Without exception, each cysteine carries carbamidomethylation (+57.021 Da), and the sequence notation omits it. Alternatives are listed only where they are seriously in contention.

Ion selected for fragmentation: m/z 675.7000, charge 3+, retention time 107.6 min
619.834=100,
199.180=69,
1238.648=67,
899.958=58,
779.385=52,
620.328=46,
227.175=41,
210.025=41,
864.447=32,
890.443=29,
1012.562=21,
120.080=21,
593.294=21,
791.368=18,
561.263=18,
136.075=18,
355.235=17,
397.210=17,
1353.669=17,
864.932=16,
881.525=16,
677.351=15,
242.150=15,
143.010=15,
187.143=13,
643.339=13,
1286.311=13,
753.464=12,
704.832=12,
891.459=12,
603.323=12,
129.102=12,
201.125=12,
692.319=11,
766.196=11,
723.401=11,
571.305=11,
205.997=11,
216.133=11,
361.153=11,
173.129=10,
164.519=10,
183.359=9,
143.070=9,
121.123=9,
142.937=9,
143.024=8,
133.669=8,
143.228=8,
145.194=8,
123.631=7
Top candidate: ILAGLGFDPEMQNR[Label:13C(6)]PTQK[Label:2H(4)]
How sure: 0.99
Mods: a heavy SILAC label on R14 and a SILAC label on K18
Chemical formula: C82[13C]6H139[2H]4N25O27S
Explained intensity: 56%
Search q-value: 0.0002
Protein match: ATP-binding cassette sub-family F member 1 (ABCF1, Q8NE71)
Protein positions: 434-451
Protein's organism: Homo sapiens
Neutral mass: 2024.078 Da
Annotation:
y10^2	619.834
a2	199.180
y10	1238.648
y16^2	899.958
y13^2	779.385
b2	227.175
y15^2	864.447
y8	1012.562
Imm-F	120.080
b4	355.235
y11	1353.669
b16-18^2	864.932
y7	881.525
y11^2	677.351
int(LAG)	242.150
y6	753.464
y16-17^2	891.459
y9^2	571.305

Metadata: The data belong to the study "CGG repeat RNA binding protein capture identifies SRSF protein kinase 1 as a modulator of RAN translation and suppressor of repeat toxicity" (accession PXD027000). Origin (species): Homo sapiens. Recorded for this sample: strain: HEK293T; material: cells; extract: FLAG pull-down of PP7-tagged RNA. Protease: trypsin. Tandem mass spectra were obtained on Orbitrap Fusion by means of HCD fragmentation.